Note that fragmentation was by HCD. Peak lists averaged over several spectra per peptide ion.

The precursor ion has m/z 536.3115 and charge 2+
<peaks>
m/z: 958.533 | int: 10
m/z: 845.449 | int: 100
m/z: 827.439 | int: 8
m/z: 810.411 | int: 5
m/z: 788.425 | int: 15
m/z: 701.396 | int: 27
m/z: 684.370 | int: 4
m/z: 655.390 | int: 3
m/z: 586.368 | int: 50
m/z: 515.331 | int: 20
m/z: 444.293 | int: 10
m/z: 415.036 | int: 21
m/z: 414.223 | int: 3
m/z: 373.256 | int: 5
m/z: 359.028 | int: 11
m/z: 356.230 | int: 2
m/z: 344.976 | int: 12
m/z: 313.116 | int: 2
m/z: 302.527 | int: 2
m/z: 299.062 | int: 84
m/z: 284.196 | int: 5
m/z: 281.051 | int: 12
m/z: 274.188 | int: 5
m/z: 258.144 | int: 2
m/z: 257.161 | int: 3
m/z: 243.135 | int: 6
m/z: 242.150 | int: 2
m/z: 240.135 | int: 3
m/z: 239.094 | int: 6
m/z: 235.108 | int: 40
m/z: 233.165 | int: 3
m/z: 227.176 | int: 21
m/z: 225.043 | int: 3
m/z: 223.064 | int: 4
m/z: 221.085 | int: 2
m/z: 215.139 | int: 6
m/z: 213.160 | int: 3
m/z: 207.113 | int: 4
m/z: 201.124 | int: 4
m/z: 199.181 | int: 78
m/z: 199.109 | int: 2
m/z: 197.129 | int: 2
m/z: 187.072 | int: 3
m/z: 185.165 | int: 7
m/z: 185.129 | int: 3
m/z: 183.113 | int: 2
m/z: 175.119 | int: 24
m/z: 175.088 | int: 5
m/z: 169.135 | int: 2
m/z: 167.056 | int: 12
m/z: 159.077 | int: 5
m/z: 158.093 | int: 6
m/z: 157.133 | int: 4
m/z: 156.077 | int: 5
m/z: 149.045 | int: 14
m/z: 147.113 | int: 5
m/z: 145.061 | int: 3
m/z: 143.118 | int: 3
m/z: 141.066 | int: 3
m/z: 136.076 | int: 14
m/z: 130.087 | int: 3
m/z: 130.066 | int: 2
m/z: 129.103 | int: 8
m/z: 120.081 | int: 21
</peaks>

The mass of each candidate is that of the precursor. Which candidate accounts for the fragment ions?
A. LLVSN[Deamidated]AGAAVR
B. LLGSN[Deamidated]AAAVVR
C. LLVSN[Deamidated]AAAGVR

Answer: B

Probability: 0.99
Peak identities:
mz,ion
145.06,internal GS
158.09,y1-17
159.08,internal N[Deamidated]A-28
175.12,y1
187.07,internal N[Deamidated]A
199.18,a2
227.18,b2
240.14,internal LGS-18
242.15,internal AAV
257.16,y2-17
258.14,internal LGS
274.19,y2
284.20,b3
356.23,y3-17
373.26,y3
414.22,y9-18(2+)
444.29,y4
515.33,y5
586.37,y6
684.37,y7-17
701.40,y7
788.43,y8
827.44,y9-18
845.45,y9
958.53,y10